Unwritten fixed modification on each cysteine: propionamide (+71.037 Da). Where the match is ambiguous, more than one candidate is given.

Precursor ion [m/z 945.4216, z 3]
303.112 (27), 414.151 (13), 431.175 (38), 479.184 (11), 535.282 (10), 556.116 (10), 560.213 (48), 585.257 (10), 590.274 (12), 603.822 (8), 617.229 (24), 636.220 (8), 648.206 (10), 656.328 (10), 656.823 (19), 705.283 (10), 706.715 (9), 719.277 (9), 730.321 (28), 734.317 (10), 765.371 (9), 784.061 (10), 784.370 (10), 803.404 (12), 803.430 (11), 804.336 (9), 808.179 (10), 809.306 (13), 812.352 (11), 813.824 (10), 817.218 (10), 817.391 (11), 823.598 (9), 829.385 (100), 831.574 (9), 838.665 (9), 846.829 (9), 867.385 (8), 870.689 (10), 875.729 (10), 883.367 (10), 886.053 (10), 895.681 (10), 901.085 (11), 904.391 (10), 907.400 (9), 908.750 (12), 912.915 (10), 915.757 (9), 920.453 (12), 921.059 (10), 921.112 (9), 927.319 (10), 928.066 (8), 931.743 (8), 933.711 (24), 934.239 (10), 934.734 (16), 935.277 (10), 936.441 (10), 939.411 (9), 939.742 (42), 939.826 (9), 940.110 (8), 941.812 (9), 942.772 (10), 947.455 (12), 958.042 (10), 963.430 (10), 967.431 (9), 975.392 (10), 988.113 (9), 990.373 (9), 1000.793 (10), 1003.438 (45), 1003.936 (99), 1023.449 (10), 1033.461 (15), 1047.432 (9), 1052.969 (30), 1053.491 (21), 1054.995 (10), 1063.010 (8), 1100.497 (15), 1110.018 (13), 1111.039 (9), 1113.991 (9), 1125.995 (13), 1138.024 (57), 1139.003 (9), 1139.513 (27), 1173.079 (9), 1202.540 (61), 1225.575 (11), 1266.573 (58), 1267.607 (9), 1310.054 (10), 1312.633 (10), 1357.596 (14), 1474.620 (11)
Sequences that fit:
  CQQEGLVPEGGVEEERDHWQQFY: good
Molecular formula: C123H176N34O42S | Calculated mass: 2833.2402 Da | Precursor mass error: +1.0 ppm | Intensity explained: 46% | Specificity: one end was not made by the enzyme
Matched peaks: b2 (303.112), b3-NH3 (414.151), b3 (431.175), b4 (560.213), y4 (585.257), y8^2 (590.274), b5 (617.229), b6 (730.321), b7-NH3 (812.352), b7 (829.385), p-H2O^3 (939.411), p-NH3^3 (939.742), y16^2 (1003.438), y16^2 13C (1003.936), y7 (1023.449), y17^2 (1052.969), y18-H2O^2 (1100.497), y19^2 (1138.024), y20^2 (1202.540), y21^2 (1266.573)

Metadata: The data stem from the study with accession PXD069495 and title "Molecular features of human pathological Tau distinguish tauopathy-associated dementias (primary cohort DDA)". Origin (species): Homo sapiens. The sample: material: cerebral cortex; clinical group: chronic traumatic encephalopathy; extract: sarkosyl-insoluble fraction. Digested with trypsin. The measurements were made on timsTOF Pro.